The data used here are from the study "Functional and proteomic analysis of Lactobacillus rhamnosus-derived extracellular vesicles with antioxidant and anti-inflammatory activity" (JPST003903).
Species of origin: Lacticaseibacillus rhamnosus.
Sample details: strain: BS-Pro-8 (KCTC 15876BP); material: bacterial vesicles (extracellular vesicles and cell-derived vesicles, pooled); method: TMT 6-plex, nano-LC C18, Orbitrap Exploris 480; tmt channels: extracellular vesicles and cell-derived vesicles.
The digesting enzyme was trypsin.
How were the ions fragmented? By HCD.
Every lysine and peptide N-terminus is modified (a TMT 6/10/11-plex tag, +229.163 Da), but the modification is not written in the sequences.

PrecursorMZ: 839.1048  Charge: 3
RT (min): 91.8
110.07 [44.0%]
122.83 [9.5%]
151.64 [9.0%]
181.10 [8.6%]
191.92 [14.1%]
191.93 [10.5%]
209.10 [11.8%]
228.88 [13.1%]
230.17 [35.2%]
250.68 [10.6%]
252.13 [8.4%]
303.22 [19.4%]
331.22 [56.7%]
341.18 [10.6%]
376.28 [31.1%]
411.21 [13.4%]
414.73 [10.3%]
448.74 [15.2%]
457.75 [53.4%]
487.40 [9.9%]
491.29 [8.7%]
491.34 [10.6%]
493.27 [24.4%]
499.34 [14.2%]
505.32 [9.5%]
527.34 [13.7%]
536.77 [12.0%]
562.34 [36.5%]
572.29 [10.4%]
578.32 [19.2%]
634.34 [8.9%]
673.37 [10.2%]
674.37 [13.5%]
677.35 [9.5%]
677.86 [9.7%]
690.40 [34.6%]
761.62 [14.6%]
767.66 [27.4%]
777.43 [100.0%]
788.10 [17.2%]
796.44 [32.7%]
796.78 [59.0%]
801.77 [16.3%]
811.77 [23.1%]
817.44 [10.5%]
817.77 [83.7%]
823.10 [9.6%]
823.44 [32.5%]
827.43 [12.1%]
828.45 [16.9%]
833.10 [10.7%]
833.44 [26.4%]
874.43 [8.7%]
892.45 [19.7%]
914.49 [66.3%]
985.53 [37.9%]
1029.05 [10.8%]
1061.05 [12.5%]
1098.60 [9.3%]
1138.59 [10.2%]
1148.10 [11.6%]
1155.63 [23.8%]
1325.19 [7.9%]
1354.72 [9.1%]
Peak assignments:
- 376.28: y1
- 505.32: y2
- 562.34: y3
- 690.40: y4
- 777.43: y5
- 914.49: y6
- 457.75: y6++
- 985.53: y7
- 493.27: y7++
- 1098.60: y8
- 1155.63: y9
- 578.32: y9++
- 1354.72: y11
- 677.86: y11++
- 331.22: b1
- 527.34: b3
- 674.37: b4
- 892.45: b6
- 673.37: y4-NH3
- 448.74: y6-H2O++
- 1138.59: y9-NH3
- 828.45: b6-CH4SO
- 874.43: b6-H2O
- 303.22: a1
- 499.34: a3
- 817.77: precursor-CH4SO+++
- 833.10: precursor-H2O+++
- 833.44: precursor-NH3+++
- 209.10: int. AH
- 341.18: int. APTA
- 110.07: imm(H)
- 230.17: tag ion
Interpretation: TPVM[+15.9949]M[+15.9949]APTAAQGLAHSQGEK (confidence 0.99)
Mass error: -2.0 ppm
Cleavages seen: 14 of 19
Residues whose order the peaks leave open: P2-V3, M5-A6, P7-A9, A10-Q11